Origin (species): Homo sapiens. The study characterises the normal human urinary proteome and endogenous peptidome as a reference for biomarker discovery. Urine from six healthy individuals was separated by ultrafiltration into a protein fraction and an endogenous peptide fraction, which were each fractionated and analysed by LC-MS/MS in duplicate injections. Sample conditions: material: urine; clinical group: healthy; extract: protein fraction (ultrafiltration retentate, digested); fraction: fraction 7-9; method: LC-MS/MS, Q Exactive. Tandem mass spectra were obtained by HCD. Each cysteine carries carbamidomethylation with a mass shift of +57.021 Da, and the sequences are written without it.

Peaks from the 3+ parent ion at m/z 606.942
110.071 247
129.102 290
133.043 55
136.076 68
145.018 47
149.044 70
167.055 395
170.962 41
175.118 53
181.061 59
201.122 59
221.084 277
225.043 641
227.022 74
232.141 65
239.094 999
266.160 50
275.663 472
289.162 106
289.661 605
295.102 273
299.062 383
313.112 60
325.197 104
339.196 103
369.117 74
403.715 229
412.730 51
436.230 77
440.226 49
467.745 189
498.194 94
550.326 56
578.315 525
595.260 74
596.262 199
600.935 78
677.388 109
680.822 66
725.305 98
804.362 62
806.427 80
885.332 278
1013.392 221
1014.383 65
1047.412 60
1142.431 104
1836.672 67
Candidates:
  VRQGHVEQCECFGGR (high, 99%)
Molecular formula: C73H115N27O24S2
Monoisotopic mass: 1817.8050 Da
Intensity explained: 41%
Cleavages seen: 10 of 14
Order not fixed by the main ion series: V1-H5
Peaks accounted for: 175.12 y1 +R | 232.14 y2 +G | 289.16 y3 +G | 436.23 y4 +F | 596.26 y5 +C | 725.31 y6 +E | 885.33 y7 +C | 1013.39 y8 +Q | 1142.43 y9 +E | 578.32 b5 | 289.66 b5 2+ | 677.39 b6 +V | 339.20 b6 2+ | 806.43 b7 +E | 403.72 b7 2+ | 467.75 b8 2+ +Q | 498.19 y8-H2O 2+ | 600.94 precursor-H2O 3+ | 110.07 immonium H | 133.04 immonium C(cam)